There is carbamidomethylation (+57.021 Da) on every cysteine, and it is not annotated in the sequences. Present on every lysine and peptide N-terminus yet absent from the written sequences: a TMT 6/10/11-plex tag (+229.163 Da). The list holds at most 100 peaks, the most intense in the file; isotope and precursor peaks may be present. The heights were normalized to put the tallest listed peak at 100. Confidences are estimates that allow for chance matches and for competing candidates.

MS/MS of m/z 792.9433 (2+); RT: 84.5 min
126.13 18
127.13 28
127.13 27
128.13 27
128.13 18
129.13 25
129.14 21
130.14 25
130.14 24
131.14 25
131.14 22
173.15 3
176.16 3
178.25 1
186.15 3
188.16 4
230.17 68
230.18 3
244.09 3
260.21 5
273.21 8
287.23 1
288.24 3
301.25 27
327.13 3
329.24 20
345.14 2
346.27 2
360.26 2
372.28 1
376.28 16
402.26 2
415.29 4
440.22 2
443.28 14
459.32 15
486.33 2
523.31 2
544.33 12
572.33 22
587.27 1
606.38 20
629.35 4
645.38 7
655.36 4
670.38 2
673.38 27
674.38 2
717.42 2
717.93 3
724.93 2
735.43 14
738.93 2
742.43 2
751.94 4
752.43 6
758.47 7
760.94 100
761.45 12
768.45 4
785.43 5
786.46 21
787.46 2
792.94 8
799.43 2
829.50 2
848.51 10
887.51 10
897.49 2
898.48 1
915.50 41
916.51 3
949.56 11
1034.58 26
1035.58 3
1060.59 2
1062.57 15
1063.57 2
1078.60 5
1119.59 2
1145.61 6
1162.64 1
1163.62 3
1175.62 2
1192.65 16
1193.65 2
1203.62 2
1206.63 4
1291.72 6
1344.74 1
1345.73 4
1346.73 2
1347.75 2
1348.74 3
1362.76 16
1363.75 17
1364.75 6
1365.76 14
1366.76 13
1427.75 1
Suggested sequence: VNETLEFM[Oxidation]K
P(correct): 99%
Mods: oxidation on M8 | Elemental formula: C65[13C]8H119N13[15N]2O21S | Theoretical neutral mass: 1583.8635 Da | Precursor mass error: +5.4 ppm | Share of listed intensity explained: 82% | Backbone bonds with an ion: 8 of 8 | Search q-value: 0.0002 | Protein: Hemerythrin-like metal-binding protein (Dhaf_2262, B8FST2) | Location: 45-53
Ion assignments: y1 +K at 376.28; y2 +M[Oxidation] at 523.31; y3 +F at 670.38; y4 +E at 799.43; b1 +V at 329.24; b2 +N at 443.28; b3 +E at 572.33; b4 +T at 673.38; b5 +L at 786.46; b6 +E at 915.50; b7 +F at 1062.57; y2-CH4SO at 459.32; y3-CH4SO at 606.38; y4-CH4SO at 735.43; y5-CH4SO at 848.51; y6-CH4SO at 949.56; y7-CH4SO at 1078.60; y8-CH4SO at 1192.65; b4-H2O at 655.36; b5-H2O at 768.45; b6-H2O at 897.49; b6-NH3 at 898.48; b8-CH4SO at 1145.61; a1 at 301.25; a2 at 415.29; a3 at 544.33; a4 at 645.38; a5 at 758.47; a6 at 887.51; a7 at 1034.58; prec-CH4SO 2+ at 760.94; prec 2+ at 792.94; internal-NET-H2O at 327.13; internal-NET at 345.14; whole tag at 230.17; reporter at 126.13; reporter at 127.13; reporter at 127.13; reporter at 128.13; reporter at 128.13; reporter at 129.13; reporter at 129.14; reporter at 130.14; reporter at 130.14; reporter at 131.14; reporter at 131.14; b4 M+1 at 674.38; prec-CH4SO 2+ M+1 at 761.45; b5 M+1 at 787.46; b6 M+1 at 916.51; a7 M+1 at 1035.58; b7 M+1 at 1063.57; y8-CH4SO M+1 at 1193.65

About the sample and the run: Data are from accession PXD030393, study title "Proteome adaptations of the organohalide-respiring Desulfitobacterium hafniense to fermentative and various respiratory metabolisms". The sample material stems from Desulfitobacterium hafniense DCB-2. The sample: strain: DCB-2; material: cells; extract: OFF-Gel peptide fraction; fraction: 02. Digest: trypsin. Acquired on Orbitrap Fusion Lumos with HCD.